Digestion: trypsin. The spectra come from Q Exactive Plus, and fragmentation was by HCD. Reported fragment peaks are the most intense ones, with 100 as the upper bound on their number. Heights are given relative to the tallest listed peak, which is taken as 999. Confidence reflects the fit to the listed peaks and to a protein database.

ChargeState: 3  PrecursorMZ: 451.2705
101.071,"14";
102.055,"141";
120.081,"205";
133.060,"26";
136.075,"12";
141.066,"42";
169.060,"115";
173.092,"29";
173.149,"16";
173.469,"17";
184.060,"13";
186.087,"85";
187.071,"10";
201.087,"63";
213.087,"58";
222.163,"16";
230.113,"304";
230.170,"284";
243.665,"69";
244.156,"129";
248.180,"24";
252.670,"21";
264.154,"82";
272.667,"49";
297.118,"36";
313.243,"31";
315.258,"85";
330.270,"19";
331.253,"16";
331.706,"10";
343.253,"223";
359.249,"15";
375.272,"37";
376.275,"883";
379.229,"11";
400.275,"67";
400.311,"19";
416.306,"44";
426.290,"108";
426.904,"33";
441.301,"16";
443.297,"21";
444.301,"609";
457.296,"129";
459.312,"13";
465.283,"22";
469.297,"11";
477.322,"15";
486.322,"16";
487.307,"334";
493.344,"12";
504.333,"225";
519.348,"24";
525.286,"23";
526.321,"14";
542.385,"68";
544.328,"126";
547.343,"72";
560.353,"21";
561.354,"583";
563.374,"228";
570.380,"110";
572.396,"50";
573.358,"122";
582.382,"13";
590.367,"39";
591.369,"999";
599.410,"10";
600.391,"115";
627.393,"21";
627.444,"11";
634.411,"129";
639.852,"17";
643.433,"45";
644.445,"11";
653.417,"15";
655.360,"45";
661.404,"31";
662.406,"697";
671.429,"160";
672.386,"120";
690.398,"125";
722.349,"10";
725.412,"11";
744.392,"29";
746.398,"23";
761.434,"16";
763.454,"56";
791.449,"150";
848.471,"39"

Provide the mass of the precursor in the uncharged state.
The neutral mass is 1350.790 Da, from (m/z − 1.00728) × 3.

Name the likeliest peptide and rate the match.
{"[+229.1629]-LTFAEGQK[+229.1629]": "high, 99%"}

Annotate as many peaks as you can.
376.275 is y1 +K[+229.1629], 504.333 is y2 +Q, 252.670 is y2^2, 561.354 is y3 +G, 690.398 is y4 +E, 761.434 is y5 +A, 343.253 is b1 +[+229.1629]-L, 444.301 is b2 +T, 591.369 is b3 +F, 662.406 is b4 +A, 791.449 is b5 +E, 848.471 is b6 +G, 359.249 is y1-NH3, 486.322 is y2-H2O, 487.307 is y2-NH3, 244.156 is y2-NH3^2, 544.328 is y3-NH3, 272.667 is y3-NH3^2, 672.386 is y4-H2O, 426.290 is b2-H2O, 573.358 is b3-H2O, 315.258 is a1, 416.306 is a2, 563.374 is a3, 634.411 is a4, 763.454 is a5, 169.060 is internal-EG-H2O, 173.092 is internal-AE-CO, 186.087 is internal-GQ, 187.071 is internal-EG, 201.087 is internal-AE, 101.071 is Imm-Q, 102.055 is Imm-E, 120.081 is Imm-F, 230.170 is whole tag

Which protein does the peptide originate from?
Probable aspartate--tRNA ligase, cytoplasmic (CTHT_0014660, G0S1S7, Chaetomium thermophilum), residues 436 to 443.

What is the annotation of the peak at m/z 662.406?
m/z 662.406 is identified as b4, representing the first 4 residues (LTFA), charge 1+.